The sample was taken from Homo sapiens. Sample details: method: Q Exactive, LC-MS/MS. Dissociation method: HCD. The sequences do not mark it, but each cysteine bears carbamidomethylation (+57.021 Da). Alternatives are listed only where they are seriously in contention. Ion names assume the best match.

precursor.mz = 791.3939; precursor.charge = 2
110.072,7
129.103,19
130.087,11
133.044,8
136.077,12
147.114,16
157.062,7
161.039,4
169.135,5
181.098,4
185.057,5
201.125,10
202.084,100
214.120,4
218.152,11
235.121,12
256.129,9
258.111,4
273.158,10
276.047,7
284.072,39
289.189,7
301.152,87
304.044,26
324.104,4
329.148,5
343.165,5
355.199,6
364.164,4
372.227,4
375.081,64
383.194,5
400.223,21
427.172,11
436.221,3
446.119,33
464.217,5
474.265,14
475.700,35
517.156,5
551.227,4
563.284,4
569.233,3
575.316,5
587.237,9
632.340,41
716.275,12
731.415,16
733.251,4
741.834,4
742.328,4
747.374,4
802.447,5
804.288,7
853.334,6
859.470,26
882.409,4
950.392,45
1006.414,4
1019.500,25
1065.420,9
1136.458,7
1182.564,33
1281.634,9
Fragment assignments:
b2 202.084
b3 301.152
y7 632.340
y12 1182.564
y10 859.470
y11 1019.500
b4 400.223
y1-H2O 129.103
y8 731.415
y1 147.114
y5 474.265
immonium Y 136.077
y2 218.152
y1-NH3 130.087
y2-NH3 201.125
a3 273.158
y13 1281.634
immonium C(cam) 133.044
y3 289.189
y9 802.447
y6 575.316
b2-NH3 185.057
b4-NH3 383.194
b5 563.284
a4 372.227
internal NV 214.120
internal YC 324.104
Matches:
* SNVVYCGAVGTGQAAK | 99%
Elemental formula: C66H108N20O23S | Calculated mass: 1580.7617 Da | Precursor mass error: +7.3 ppm | Bond coverage: 13 of 15 | Protein match: 3-hydroxyisobutyrate dehydrogenase, mitochondrial (HIBADH, P31937) | Species: Homo sapiens | Observed mass: 1580.773 Da | Stretches of unproven order: S1-N2, G12-Q13